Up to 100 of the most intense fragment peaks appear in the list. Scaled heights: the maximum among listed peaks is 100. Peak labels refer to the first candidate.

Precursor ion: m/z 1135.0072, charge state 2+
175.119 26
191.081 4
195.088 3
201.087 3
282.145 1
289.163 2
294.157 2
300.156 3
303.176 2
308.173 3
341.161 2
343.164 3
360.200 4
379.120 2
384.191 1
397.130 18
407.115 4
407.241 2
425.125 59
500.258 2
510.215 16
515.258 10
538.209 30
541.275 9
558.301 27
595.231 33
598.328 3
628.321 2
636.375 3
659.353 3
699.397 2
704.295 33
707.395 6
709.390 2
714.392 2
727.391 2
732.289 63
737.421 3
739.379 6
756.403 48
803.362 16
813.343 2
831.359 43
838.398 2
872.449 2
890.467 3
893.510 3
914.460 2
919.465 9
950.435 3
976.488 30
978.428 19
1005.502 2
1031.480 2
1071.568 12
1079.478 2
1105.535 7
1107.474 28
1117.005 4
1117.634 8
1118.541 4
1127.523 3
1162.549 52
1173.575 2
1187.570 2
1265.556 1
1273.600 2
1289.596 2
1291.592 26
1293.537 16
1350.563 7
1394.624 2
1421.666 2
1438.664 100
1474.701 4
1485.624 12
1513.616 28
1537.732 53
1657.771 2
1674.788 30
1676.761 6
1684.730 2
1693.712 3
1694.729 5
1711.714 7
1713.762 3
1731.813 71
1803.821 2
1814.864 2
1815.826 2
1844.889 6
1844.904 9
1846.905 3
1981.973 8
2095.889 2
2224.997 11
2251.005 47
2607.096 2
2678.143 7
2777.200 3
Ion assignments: 175.119 [y1+ +R], 303.176 [y2+ +Q], 360.200 [y3+ +G], 558.301 [y5+ +PT], 659.353 [y6+ +T], 756.403 [y7+ +P], 919.465 [y8+ +Y], 976.488 [y9+ +G], 1105.535 [y10+ +E], 1162.549 [y11+ +G], 1291.592 [y12+ +E], 1438.664 [y13+ +F], 1537.732 [y14+ +V], 1674.788 [y15+ +H], 1731.813 [y16+ +G], 1844.889 [y17+ +L], 1981.973 [y18+ +H], 425.125 [b4+], 538.209 [b5+ +L], 595.231 [b6+ +G], 732.289 [b7+ +H], 831.359 [b8+ +V], 978.428 [b9+ +F], 1107.474 [b10+ +E], 1293.537 [b12+ +GE], 1350.563 [b13+ +G], 1513.616 [b14+ +Y], 1711.714 [b16+ +PT], 541.275 [y5-NH3+], 739.379 [y7-NH3+], 1657.771 [y15-NH3+], 407.115 [b4-H2O+], 813.343 [b8-H2O+], 1693.712 [b16-H2O+], 397.130 [a4+], 510.215 [a5+], 704.295 [a7+], 803.362 [a8+], 950.435 [a9+], 1079.478 [a10+], 1485.624 [a14+], 195.088 [internal GH], 282.145 [internal TPT-H2O], 294.157 [internal GHV], 300.156 [internal TPT], 308.173 [internal HLG], 384.191 [internal PTGQ], 407.241 [internal LGHV], 1694.729 [b16-H2O+ isotope]
Putative IDs:
1) C(pyrocam)GSHLGHVFEGEGYPTPTGQR (medium, 70%)
2) something unlisted (very low, 30%)
Precursor neutral mass: 2268.000 Da

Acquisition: The sample was taken from Streptomyces rimosus subsp. rimosus. Conditions of this sample: material: cells. Peptides were generated by digestion with trypsin. Data were collected on Q Exactive HF. Charge deconvolution was applied to those fragments whose charge was readable.